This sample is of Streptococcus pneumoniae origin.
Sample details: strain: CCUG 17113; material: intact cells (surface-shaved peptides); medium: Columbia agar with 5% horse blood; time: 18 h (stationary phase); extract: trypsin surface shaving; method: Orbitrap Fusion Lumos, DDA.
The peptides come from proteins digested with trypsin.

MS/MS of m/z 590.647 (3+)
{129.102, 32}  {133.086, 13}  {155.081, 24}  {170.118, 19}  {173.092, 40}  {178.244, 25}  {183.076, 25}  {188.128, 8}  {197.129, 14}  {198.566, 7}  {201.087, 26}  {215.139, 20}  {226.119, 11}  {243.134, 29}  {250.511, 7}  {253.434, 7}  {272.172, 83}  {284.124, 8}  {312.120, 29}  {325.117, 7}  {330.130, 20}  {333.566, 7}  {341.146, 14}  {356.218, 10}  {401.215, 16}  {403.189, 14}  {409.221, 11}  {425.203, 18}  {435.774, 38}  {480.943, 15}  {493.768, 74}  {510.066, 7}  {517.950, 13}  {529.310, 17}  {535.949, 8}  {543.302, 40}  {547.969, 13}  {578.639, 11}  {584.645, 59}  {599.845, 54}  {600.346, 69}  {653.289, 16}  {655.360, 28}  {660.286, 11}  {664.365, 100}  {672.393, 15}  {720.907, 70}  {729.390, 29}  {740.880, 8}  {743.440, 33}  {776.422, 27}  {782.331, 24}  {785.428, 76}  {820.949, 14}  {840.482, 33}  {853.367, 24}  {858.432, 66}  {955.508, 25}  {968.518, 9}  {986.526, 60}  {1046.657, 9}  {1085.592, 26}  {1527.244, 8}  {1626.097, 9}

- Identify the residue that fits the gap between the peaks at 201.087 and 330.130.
  The match is glutamate (E): gap 129.043, residue mass 129.043.

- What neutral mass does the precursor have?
  Neutral mass = 3 × (m/z − 1.00728) = 1768.919 Da.

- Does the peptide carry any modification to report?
  None to report.

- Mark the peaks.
  y(2)+ (272.172), y(3)+ (401.215), y(4)+ (529.310), y(5)+ (600.346), y(6)+ (729.390), y(7)+ (858.432), y(8)+ (986.526), y(8)++ (493.768), y(9)+ (1085.592), y(9)++ (543.302), y(10)++ (599.845), y(11)++ (664.365), y(12)++ (720.907), y(12)+++ (480.943), y(13)++ (785.428), y(14)++ (820.949), b(2)+ (201.087), b(3)+ (330.130), y(8)-H2O+ (968.518), y(11)-H2O++ (655.360), y(13)-H2O++ (776.422), b(2)-H2O+ (183.076), b(3)-H2O+ (312.120), b(4)-H2O+ (425.203), b(13)-H2O++ (740.880), a(2)+ (173.092), p-H2O+++ (584.645), EL-CO internal (215.139), EL internal (243.134), LEL internal (356.218)

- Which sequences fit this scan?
  EAELELVKEEAKEPR 99%
Probably co-isolated: AEKTDDQQAEEDYAR [z=3] - y(3)+ (409.221), y(5)+ (653.289), b(6)+ (660.286), y(6)+ (782.331), y(7)+ (853.367)